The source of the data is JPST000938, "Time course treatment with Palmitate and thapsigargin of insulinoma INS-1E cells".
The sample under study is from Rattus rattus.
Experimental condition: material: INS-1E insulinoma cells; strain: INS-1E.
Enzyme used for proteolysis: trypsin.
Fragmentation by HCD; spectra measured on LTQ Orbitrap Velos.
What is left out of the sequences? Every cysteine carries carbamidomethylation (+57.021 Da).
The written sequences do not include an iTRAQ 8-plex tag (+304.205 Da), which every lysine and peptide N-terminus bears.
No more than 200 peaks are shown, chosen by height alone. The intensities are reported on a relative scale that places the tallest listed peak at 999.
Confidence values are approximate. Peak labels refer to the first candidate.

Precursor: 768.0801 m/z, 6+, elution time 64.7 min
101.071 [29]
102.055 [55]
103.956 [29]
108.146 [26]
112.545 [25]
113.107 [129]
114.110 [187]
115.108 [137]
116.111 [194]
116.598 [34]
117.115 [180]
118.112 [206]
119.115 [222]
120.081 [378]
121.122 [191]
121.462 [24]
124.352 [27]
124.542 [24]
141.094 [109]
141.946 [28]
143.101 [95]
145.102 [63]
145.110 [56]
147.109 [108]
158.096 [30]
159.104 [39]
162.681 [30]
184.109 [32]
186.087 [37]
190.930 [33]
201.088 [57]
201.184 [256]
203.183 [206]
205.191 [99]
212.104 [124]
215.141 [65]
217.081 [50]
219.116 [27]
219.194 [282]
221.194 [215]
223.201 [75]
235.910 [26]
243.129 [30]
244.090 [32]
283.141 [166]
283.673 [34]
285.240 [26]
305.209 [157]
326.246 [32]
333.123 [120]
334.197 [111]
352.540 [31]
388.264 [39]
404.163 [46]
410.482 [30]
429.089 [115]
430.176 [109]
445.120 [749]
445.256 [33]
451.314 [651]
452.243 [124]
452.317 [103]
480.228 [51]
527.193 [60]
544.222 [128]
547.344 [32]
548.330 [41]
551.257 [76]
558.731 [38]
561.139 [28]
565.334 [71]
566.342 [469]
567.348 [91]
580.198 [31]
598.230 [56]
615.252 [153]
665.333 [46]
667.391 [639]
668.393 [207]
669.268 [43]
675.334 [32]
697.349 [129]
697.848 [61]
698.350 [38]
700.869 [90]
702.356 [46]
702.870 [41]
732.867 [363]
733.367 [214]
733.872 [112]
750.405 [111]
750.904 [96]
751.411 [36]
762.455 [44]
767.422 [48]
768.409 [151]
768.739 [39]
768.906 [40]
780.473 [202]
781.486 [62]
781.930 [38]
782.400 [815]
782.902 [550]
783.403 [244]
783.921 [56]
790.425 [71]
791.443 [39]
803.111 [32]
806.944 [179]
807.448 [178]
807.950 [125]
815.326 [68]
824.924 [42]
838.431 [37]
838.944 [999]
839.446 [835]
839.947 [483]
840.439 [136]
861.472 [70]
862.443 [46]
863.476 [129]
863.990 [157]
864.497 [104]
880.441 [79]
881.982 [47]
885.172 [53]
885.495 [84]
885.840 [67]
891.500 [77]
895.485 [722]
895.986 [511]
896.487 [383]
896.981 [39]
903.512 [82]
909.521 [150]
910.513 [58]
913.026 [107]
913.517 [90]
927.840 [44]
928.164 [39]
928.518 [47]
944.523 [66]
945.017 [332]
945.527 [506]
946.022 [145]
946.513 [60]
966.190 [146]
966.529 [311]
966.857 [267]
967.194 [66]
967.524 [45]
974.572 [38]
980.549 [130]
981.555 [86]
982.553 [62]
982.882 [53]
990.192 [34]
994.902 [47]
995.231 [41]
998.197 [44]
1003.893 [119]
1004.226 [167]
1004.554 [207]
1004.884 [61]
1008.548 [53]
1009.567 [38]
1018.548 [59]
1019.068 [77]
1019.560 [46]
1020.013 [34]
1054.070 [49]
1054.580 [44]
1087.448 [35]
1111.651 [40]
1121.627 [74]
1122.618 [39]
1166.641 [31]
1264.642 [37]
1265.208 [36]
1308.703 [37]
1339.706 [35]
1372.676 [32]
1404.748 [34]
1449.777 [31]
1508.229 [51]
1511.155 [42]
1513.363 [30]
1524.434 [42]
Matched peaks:
y1	451.314
y2	566.342
y2^2	283.673
y3	667.391
y3^2	334.197
y4	780.473
y5	909.521
y6	980.549
b1	452.243
b2	565.334
b5	880.441
b9^2	697.349
b10^2	732.867
b11^2	782.400
b12^2	838.944
b13^2	895.485
b14^2	945.017
b15^2	1018.548
b16^2	1054.070
b18^3	885.172
b19^3	927.840
b20^3	966.190
b21^3	1003.893
y2-H2O	548.330
y4-H2O	762.455
y5-H2O	891.500
PN-CO internal	184.109
AN internal	186.087
AE internal	201.088
PN internal	212.104
IT internal	215.141
TD internal	217.081
FA internal	219.116
EL internal	243.129
QD internal	244.090
PNA internal	283.141
VLL internal	326.246
NAM(ox) internal	333.123
AM(ox)NA internal	404.163
PNAM(ox) internal	430.176
PNAM(ox)N internal	544.222
NK internal	547.344
PNAM(ox)NA internal	615.252
NKQD internal	790.425
Imm-Q	101.071
Imm-E	102.055
tag ion	305.209
reporter	113.107
reporter	114.110
reporter	115.108
reporter	116.111
reporter	117.115
reporter	118.112
reporter	119.115
reporter	121.122
y1 iso1	452.317
y2 iso1	567.348
y3 iso1	668.393
b9^2 iso1	697.848
b9^2 iso2	698.350
b10^2 iso1	733.367
b10^2 iso2	733.872
y4 iso1	781.486
b11^2 iso1	782.902
b11^2 iso2	783.403
b12^2 iso1	839.446
b12^2 iso2	839.947
b12^2 iso3	840.439
b18^3 iso1	885.495
b18^3 iso2	885.840
b13^2 iso1	895.986
b13^2 iso2	896.487
b13^2 iso3	896.981
y5 iso1	910.513
b19^3 iso1	928.164
b14^2 iso1	945.527
b14^2 iso2	946.022
b14^2 iso3	946.513
b20^3 iso1	966.529
b20^3 iso2	966.857
b20^3 iso3	967.194
y6 iso1	981.555
y6 iso2	982.553
b21^3 iso1	1004.226
b21^3 iso2	1004.554
b21^3 iso3	1004.884
b16^2 iso1	1054.580
Top hit: M(ox)LAEDELRDAVLLVFANKQDLPNAM(ox)NAAEITDK, probability 99%
Modifications: oxidation on M1 and oxidation on M25
Calculated mass: 4602.4441 Da
Bonds covered: 21 of 32
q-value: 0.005
Neutral mass: 4602.437 Da
Residues the ladder does not order: A3-D5, E6-D9, N17-K18, P22-A27